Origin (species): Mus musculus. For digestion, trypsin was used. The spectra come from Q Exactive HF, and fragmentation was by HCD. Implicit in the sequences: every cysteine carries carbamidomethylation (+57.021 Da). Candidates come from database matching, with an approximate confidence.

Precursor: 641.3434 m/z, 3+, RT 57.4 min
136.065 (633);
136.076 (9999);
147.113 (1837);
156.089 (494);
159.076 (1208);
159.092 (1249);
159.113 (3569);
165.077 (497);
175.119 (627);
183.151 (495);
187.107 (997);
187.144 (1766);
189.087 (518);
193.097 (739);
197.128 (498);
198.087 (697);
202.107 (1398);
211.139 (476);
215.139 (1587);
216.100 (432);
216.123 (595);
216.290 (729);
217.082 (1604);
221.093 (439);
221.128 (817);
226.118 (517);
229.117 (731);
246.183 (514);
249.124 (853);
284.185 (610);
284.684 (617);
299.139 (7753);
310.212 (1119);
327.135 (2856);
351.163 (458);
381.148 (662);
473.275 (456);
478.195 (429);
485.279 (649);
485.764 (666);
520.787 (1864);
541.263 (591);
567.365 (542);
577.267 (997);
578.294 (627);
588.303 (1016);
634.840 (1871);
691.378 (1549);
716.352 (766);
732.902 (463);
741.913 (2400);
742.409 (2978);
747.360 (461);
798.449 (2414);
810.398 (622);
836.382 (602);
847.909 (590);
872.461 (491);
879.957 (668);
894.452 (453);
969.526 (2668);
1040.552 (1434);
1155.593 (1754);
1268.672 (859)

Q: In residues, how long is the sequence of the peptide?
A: The peptide is 16 residues long.

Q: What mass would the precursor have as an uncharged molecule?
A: A neutral mass of 1921.008 Da follows from (m/z − 1.00728) × 3.

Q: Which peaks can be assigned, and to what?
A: y1 (147.113), y7 (872.461), y8 (969.526), y9 (1040.552), y9++ (520.787), y10 (1155.593), y10++ (578.294), y11 (1268.672), y11++ (634.840), y12++ (691.378), y13++ (741.913), y14++ (798.449), b2 (327.135), b4 (541.263), y13-H2O++ (732.902), b15-NH3++ (879.957), a2 (299.139), int IT-CO (187.144), int IT-H2O (197.128), int IT (215.139), int APG (226.118), int ID (229.117), Imm-Y (136.076), y13++ isotope (742.409)

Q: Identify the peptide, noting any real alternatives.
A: YYITIIDAPGHRDFIK (prob. 0.99)

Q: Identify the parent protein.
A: Elongation factor 1-alpha 2 (Eef1a2, P62631), residues 85 to 100.

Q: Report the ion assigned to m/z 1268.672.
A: The ion y11 accounts for m/z 1268.672: the last 11 residues (IDAPGHRDFIK), charge 1+.

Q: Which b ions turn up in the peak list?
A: b2 and b4.